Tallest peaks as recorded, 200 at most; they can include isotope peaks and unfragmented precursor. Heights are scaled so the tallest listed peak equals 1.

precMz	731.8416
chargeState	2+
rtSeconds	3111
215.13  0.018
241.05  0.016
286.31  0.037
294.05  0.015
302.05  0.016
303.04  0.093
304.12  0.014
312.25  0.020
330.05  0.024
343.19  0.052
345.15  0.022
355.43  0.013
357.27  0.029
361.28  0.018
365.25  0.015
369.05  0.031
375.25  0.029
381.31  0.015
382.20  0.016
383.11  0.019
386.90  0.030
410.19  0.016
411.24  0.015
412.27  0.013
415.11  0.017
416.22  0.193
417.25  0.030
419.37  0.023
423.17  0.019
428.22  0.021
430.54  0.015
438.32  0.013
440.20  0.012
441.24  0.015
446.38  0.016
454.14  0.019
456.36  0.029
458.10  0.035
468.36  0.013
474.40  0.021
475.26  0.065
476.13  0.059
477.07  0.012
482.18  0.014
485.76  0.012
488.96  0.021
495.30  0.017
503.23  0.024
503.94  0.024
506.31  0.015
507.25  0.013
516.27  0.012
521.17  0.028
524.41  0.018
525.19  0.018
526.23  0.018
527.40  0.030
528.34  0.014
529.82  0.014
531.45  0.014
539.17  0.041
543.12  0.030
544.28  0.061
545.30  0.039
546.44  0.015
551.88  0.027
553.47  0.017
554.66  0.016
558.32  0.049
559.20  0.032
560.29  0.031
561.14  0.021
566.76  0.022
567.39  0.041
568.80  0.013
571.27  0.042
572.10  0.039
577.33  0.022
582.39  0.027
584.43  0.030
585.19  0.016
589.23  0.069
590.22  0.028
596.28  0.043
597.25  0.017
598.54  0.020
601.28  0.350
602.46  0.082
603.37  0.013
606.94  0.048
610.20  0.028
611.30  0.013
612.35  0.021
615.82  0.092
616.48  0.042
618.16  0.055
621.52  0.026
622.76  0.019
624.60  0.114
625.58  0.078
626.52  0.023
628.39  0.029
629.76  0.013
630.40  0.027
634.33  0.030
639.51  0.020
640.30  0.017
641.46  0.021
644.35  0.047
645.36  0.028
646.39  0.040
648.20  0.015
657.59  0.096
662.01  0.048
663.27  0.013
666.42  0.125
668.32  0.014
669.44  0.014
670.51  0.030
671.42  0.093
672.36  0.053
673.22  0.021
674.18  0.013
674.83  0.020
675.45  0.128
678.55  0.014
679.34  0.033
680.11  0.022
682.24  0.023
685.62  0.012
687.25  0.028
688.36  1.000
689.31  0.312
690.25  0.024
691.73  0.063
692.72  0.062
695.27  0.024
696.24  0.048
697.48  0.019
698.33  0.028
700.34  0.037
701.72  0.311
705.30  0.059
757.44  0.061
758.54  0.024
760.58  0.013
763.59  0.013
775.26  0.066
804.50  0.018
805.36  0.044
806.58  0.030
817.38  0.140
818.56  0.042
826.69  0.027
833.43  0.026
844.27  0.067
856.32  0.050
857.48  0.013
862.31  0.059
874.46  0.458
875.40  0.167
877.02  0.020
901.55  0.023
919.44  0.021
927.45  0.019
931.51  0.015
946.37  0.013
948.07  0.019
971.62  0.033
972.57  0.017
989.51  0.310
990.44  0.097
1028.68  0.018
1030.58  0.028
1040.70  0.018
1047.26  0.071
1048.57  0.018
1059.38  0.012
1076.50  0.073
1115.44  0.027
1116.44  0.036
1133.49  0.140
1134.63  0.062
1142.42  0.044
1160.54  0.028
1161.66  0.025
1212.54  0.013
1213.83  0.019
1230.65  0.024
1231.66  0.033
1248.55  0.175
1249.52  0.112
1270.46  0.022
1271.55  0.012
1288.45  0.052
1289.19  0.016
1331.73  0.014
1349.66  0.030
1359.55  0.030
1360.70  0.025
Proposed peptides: {"ITDGSDGESGQLQR": "high, 99%"}
Modified residues: none
Formula: C57H95N19O26
Cleavages seen: 13 of 13
Neutral mass: 1461.669 Da
Fragment assignments: y2 = 303.04, y3 = 416.22, y4 = 544.28, y5 = 601.28, y6 = 688.36, y7 = 817.38, y8 = 874.46, y9 = 989.51, y10 = 1076.50, y11 = 1133.49, y12 = 1248.55, y12^2 = 624.60, y13 = 1349.66, y13^2 = 675.45, b3 = 330.05, b6 = 589.23, b8 = 775.26, b9 = 862.31, b10 = 919.44, b12 = 1160.54, b13 = 1288.45, y6-NH3 = 671.42, y11-H2O = 1115.44, y11-NH3 = 1116.44, y12-H2O^2 = 615.82, y13-H2O^2 = 666.42, b6-H2O = 571.27, b9-H2O = 844.27, y3 iso1 = 417.25, b6 iso1 = 590.22, y5 iso1 = 602.46, y6-NH3 iso1 = 672.36, y6 iso1 = 689.31, y7 iso1 = 818.56, y8 iso1 = 875.40, y9 iso1 = 990.44, y11 iso1 = 1134.63, b12 iso1 = 1161.66, y12 iso1 = 1249.52

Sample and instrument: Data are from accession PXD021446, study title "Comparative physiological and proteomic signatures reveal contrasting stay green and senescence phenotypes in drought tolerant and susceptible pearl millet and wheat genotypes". Species listed for the study: Triticum aestivum and [Pennisetum] glaucum subsp. monodii. SDS/phenol protein extraction, SDS-PAGE pre-fractionation, in-gel trypsin digestion; 1 µg peptides on EASY-Spray C18 50 cm column, 90 min gradient, nESI-MS/MS on LTQ Orbitrap Elite, top-20 CID data-dependent acquisition; NSAF label-free quantification. The sample: extract: total protein, SDS-PAGE pre-fractionated, in-gel tryptic digest. enzyme=trypsin. Setup: LTQ Orbitrap Elite, CID. MS2 resolution: low (0.5 m/z tolerance).